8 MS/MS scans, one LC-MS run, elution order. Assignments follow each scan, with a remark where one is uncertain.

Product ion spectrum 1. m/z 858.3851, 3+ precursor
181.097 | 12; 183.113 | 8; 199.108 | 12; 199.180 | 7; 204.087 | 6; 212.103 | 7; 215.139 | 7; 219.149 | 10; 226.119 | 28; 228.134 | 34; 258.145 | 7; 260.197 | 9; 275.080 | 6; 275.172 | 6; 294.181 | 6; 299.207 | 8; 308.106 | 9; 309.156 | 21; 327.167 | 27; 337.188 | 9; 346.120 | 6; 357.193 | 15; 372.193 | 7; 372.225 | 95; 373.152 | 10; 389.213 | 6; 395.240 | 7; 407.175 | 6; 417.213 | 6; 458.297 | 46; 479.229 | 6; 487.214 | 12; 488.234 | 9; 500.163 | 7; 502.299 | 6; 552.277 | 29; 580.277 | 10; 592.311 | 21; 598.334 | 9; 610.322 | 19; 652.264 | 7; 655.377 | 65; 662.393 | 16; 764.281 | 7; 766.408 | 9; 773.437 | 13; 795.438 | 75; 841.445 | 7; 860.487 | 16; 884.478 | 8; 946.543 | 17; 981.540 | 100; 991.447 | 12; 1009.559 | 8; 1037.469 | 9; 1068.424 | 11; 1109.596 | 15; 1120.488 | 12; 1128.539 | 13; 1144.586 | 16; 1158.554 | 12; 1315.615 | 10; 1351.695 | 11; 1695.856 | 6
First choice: VFC[+57.0215]NMETGETC[+57.0215]VYPTQPSVPQK at M+1 85% / VFC[+57.0215]N[+0.9840]METGETC[+57.0215]VYPTQPSVPQK 5%
Explained intensity: 40%
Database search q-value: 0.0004
Precursor neutral mass: 2572.133 Da (M+1 peak)
Order taken from the database: V1-C3, N4-M5, E6-E9, T10-V12, T15-Q16, P17-V19, Q21-K22
Peak labels (first sequence): 219.149 a2 | 258.145 y2-NH3 | 275.172 y2 | 309.156 internal PTQ-H2O | 327.167 internal PTQ | 372.225 y3 | 407.175 b3 | 610.322 internal PTQPSV | 652.264 b5 | 655.377 y6 | 764.281 b6-NH3 | 766.408 y7-NH3 | 884.478 y8 | 981.540 y9 | 1068.424 b9 | 1144.586 y10

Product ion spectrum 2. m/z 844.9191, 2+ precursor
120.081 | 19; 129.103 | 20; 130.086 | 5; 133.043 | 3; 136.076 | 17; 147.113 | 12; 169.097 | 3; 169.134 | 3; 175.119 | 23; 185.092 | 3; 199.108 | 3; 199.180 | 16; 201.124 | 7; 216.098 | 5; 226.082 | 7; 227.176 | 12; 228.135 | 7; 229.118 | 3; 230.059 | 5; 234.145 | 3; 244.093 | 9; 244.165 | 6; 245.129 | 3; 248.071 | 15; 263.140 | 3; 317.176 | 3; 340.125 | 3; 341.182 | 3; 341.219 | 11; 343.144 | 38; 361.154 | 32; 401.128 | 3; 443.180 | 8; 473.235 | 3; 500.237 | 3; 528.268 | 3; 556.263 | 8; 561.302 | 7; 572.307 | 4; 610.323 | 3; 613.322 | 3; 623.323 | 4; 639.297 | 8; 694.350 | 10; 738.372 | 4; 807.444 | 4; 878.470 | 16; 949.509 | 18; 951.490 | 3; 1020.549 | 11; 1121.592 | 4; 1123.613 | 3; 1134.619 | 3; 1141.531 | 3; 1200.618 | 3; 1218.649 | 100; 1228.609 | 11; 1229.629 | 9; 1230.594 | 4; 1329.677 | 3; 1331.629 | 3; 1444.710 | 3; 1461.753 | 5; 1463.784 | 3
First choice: C[+57.0215]SLVPTDEITVYYK at M+1 85%
Explained intensity: 31%
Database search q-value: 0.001
Source protein: Isoleucine--tRNA ligase, cytoplasmic (JEQ12_008844, A0A6P3T845)
Precursor neutral mass: 1687.824 Da (M+1 peak)
Order taken from the database: C1-S2, P5-T10
Peak labels: 129.103 y1-H2O | 130.086 y1-NH3 | 133.043 a1 | 136.076 immonium Y | 147.113 y1 | 230.059 b2-H2O | 248.071 b2 | 343.144 b3-H2O | 361.154 b3 | 443.180 internal PTDE | 473.235 y3 | 556.263 internal PTDEI | 572.307 y4 | 1228.609 y10

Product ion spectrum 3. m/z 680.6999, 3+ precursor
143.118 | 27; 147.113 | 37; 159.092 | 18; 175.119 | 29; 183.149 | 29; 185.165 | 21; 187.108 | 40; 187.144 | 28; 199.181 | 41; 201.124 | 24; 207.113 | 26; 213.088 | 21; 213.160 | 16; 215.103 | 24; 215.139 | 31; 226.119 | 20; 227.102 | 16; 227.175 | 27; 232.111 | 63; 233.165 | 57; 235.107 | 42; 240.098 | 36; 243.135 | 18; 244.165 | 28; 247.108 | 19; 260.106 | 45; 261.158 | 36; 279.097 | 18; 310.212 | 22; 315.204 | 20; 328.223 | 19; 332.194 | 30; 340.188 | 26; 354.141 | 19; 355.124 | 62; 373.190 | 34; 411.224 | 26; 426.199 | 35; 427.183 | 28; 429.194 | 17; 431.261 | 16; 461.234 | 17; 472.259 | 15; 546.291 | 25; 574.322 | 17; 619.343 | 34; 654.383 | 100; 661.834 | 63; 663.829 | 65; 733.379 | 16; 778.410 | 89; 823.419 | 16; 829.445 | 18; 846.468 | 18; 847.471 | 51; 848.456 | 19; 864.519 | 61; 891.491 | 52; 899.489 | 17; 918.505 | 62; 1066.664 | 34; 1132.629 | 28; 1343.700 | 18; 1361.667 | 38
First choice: C[+57.0215]VLVSNLNSTSPIPEIAPK at M+1 85%
Explained intensity: 20%
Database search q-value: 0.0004
Precursor neutral mass: 2039.078 Da (M+1 peak)
Order taken from the database: C1-V2, S5-S11, P12-I13, P14-I16
Peak labels: 147.113 y1 | 232.111 a2 | 244.165 y2 | 260.106 b2 | 315.204 y3 | 373.190 b3 | 472.259 b4 | 654.383 y6 | 864.519 y8

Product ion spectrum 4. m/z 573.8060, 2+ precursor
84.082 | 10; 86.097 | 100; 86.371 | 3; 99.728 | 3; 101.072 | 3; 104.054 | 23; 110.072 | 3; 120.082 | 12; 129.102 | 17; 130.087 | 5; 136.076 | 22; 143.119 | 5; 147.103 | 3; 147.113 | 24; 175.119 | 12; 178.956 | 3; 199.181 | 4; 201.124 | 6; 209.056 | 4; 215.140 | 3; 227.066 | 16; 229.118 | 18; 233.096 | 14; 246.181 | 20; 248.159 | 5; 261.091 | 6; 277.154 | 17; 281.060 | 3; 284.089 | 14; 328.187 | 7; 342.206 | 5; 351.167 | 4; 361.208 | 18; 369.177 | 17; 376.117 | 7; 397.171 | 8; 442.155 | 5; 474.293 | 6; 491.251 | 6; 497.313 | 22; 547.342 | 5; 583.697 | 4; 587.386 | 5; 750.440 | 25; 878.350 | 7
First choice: EN[-17.0265]GIYLIDVK 75%
Precursor neutral mass: 1145.597 Da
Peak labels: 84.082 immonium K-NH3 | 86.097 immonium L/I | 129.102 y1-H2O | 130.087 y1-NH3 | 136.076 immonium Y | 147.113 y1 | 201.124 internal ID-CO | 209.056 b2-H2O | 227.066 b2 | 229.118 internal ID | 246.181 y2 | 277.154 internal IY | 284.089 b3 | 328.187 internal IDV | 361.208 y3 | 369.177 a4 | 397.171 b4 | 474.293 y4 | 750.440 y6

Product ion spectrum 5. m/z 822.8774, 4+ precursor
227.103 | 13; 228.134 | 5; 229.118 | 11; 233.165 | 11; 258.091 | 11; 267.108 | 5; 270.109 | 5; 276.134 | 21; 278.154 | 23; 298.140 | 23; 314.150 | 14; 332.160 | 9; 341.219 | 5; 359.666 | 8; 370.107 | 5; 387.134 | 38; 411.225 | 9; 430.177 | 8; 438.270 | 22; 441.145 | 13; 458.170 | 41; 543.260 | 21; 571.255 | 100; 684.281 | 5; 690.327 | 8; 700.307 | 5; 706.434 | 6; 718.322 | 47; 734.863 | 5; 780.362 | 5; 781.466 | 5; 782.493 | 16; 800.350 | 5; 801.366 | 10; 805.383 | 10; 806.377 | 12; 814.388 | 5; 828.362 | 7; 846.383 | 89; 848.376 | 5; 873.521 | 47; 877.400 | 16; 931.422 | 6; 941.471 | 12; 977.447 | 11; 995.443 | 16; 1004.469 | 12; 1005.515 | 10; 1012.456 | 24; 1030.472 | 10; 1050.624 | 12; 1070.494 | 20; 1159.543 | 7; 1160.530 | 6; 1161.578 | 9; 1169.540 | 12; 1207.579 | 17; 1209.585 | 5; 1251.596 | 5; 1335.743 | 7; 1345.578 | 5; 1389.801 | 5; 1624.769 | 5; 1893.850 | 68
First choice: not identified
Precursor neutral mass: 3287.480 Da

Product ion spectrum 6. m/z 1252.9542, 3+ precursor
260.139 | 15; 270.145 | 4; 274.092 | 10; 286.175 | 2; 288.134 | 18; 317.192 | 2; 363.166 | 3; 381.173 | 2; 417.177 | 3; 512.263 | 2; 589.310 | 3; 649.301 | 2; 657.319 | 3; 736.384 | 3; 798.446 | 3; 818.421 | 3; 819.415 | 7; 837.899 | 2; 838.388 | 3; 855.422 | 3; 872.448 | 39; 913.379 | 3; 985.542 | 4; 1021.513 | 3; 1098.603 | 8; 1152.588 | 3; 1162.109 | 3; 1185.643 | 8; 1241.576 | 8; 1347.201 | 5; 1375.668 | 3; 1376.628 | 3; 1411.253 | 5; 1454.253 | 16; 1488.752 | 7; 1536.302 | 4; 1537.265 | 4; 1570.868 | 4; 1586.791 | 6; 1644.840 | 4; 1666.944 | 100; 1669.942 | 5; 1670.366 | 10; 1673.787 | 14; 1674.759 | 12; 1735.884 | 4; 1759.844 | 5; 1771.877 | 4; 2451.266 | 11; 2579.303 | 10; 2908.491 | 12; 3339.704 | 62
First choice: TWEPATYSQLQQQC[+57.0215]RPDPLTGLSLLPLSEEAAR at M+1 55% / TWEPATYSQLQ[+0.9840]QQC[+57.0215]RPDPLTGLSLLPLSEEAAR 25% / TWEPATYSQLQQ[+0.9840]QC[+57.0215]RPDPLTGLSLLPLSEEAAR 10%
Precursor neutral mass: 3755.841 Da (M+1 peak)
Peak labels (first sequence): 260.139 a2 | 270.145 internal PAT | 288.134 b2 | 317.192 y3 | 417.177 b3 | 855.422 y8-NH3 | 872.448 y8 | 985.542 y9 | 1098.603 y10 | 1162.109 y21 2+ | 1185.643 y11 | 1454.253 y26 2+ | 1666.944 y16 | 1670.366 y30 2+ | 2451.266 y22 | 2579.303 y23 | 3339.704 y30

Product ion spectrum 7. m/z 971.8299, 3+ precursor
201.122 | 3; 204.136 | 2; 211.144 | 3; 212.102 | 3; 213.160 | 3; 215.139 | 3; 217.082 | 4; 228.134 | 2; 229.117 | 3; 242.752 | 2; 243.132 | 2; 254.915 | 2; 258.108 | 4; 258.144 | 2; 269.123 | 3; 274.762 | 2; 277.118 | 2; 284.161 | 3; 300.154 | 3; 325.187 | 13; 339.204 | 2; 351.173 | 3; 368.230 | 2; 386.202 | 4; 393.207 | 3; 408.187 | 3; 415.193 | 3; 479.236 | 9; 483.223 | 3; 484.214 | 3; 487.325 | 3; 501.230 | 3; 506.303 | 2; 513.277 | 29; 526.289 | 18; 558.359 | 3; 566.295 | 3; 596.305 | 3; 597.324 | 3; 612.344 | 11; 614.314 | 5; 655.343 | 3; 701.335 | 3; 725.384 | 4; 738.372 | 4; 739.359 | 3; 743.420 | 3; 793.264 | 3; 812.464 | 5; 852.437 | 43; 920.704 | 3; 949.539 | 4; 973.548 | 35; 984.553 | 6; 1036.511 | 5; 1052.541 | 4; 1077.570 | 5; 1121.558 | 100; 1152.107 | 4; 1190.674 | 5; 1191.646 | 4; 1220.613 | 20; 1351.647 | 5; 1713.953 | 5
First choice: NHVQPYIPSILDALMVPTSQGFTEVR at M+1 85%
Explained intensity: 49%
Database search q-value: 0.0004
Precursor neutral mass: 2912.468 Da (M+1 peak)
Order taken from the database: N1-V3, P5-Y6, P8-S9, I10-L14, P17-R26
Peak labels: 201.122 internal SI | 211.144 internal IP | 228.134 internal VQ | 229.117 internal LD | 300.154 internal LDA | 325.187 internal VQP | 351.173 b3 | 386.202 y3-NH3 | 479.236 b4 | 566.295 b10-H2O 2+ | 597.324 internal PSILDA | 739.359 b6 | 852.437 b7 | 1036.511 b9 | 1121.558 y10 | 1220.613 y11 | 1351.647 y12

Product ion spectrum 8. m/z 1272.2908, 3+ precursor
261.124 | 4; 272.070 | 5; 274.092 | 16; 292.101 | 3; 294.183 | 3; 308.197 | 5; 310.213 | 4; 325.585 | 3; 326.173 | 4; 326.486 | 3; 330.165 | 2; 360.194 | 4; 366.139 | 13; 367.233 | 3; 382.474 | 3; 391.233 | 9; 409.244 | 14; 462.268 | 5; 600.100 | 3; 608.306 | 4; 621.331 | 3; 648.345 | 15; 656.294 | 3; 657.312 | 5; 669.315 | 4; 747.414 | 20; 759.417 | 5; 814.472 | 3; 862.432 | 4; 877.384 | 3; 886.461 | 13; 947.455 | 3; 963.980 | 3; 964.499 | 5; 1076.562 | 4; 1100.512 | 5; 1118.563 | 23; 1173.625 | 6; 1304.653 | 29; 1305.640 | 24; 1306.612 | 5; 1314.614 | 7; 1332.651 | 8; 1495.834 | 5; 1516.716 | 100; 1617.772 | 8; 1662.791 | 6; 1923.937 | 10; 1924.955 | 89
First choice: SN[+0.9840]GLGPVLSGNTAYPVISC[+57.0215]PPLTPDWGAQDVWSSLR at M+2 85%
Explained intensity: 66%
Precursor neutral mass: 3813.851 Da (M+2 peak)
Order taken from the database: S1-Y14, P15-C19, P20-L22, P24-D25, G27-Q29, S33-R36
Peak labels: 261.124 internal YP | 308.197 internal PPL | 310.213 internal PVL | 360.194 internal YPV | 367.233 internal LGPV | 409.244 internal PPLT | 462.268 y4 | 608.306 b7-H2O | 648.345 y5 | 747.414 y6 | 862.432 y7 | 1118.563 y10 | 1304.653 y11 | 1314.614 b14-H2O | 1332.651 b14 | 1516.716 y13 | 1617.772 y14 | 1924.955 y17

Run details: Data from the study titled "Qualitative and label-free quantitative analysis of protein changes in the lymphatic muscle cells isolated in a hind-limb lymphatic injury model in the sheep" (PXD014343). The sample derives from Ovis aries. Conditions of this sample: material: primary lymphatic muscle cells (cultured); medium: DMEM high glucose with 10% fetal bovine serum; pooling: cells pooled from three sheep by leg of origin. Enzymatic digestion was performed using trypsin. Instrument = Q Exactive.